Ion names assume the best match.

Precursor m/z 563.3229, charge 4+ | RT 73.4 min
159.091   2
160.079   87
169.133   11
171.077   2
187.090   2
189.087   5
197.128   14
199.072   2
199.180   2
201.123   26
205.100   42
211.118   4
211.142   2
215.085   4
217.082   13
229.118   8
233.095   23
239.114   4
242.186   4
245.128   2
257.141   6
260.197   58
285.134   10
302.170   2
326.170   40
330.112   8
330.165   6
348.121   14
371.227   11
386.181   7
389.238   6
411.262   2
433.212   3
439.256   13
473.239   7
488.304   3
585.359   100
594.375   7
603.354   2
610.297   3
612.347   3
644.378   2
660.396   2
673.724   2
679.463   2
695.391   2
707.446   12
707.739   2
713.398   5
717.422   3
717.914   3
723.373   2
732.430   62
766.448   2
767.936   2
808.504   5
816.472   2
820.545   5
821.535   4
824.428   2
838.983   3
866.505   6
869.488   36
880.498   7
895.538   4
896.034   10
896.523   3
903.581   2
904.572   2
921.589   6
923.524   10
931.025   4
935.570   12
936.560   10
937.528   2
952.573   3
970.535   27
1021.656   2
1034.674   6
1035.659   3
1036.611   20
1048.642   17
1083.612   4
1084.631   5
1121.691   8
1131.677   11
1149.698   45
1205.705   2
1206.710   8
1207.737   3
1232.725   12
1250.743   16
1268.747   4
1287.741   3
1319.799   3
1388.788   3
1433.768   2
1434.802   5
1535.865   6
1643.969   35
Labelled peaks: 260.197 y2 +IK, 389.238 y3 +E, 488.304 y4 +V, 585.359 y5 +P, 732.430 y6 +F, 869.488 y7 +H, 970.535 y8 +T, 1083.612 y9 +L, 838.983 y14^2+, 895.538 y15^2+ +I, 233.095 b2 +MT, 348.121 b3 +D, 242.186 y2-H2O, 371.227 y3-H2O, 215.085 b2-H2O, 330.112 b3-H2O, 205.100 a2, 326.170 internal PVE, 330.165 internal TDI, 386.181 internal THF, 439.256 internal PVEI, 473.239 internal FPVE
Peptide matches:
1. MTDIINRPILLTHFPVEIK | secure
Chemical formula: C104H172N26O27S; Bonds covered: 12 of 18; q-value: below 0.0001; Protein's organism: Sordaria macrospora; Neutral mass: 2249.262 Da; Residues whose order the peaks leave open: M1-T2, N6-L10, I18-K19

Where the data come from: This one is from Sordaria macrospora. Sample conditions: strain: R19027 (wild type); genotype: wild type; genome: PRJNA391581; material: mycelium; time: 7 days; medium: BMM liquid medium; method: trypsin digestion, pH 8. Proteins were cut into peptides with trypsin.